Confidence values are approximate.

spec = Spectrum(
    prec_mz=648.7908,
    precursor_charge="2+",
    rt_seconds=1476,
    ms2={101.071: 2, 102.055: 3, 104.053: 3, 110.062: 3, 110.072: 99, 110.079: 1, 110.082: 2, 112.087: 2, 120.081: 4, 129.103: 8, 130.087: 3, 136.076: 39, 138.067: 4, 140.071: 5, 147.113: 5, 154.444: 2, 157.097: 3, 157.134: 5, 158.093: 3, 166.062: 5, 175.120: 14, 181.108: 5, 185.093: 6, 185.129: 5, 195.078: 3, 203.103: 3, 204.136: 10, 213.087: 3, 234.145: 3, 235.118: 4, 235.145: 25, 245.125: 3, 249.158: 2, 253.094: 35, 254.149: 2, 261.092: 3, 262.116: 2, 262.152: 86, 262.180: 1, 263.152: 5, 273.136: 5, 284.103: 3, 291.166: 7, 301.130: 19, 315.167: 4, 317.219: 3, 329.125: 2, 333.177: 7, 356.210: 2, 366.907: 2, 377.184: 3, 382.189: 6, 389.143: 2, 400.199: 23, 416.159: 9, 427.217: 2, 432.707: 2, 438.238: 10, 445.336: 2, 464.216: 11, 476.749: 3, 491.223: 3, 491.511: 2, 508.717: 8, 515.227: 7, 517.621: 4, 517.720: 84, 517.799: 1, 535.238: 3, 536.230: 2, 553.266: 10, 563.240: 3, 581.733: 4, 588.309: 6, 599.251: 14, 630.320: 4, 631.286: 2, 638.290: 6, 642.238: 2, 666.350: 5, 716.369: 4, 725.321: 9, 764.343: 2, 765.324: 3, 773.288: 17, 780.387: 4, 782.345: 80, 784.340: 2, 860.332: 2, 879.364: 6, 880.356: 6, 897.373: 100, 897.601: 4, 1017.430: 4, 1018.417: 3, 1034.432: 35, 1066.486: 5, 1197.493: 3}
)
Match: ETGDNNLDFGSK [0.90]
Modified residues: none
Molecular formula: C53H81N15O23
Precursor mass error: +3.1 ppm
Explained intensity: 8%
Organism: Saccharomyces cerevisiae
Neutral mass: 1295.567 Da
Peak identities: [(553.266, "y5"), (438.238, "y4"), (129.103, "y1-18"), (291.166, "y3"), (382.189, "y7-17^2"), (1066.486, "y10"), (666.350, "y6"), (147.113, "y1"), (120.081, "imm. F"), (780.387, "y7"), (213.087, "b2-18"), (234.145, "y2"), (203.103, "a2"), (102.055, "a1"), (130.087, "y1-17"), (536.230, "y5-17")]

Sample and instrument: This one is from Saccharomyces cerevisiae. Experimental condition: material: mitochondria; genotype: wild type; method: Orbitrap Exploris 480, DDA positive mode. The digesting enzyme was trypsin. The data were collected using HCD fragmentation.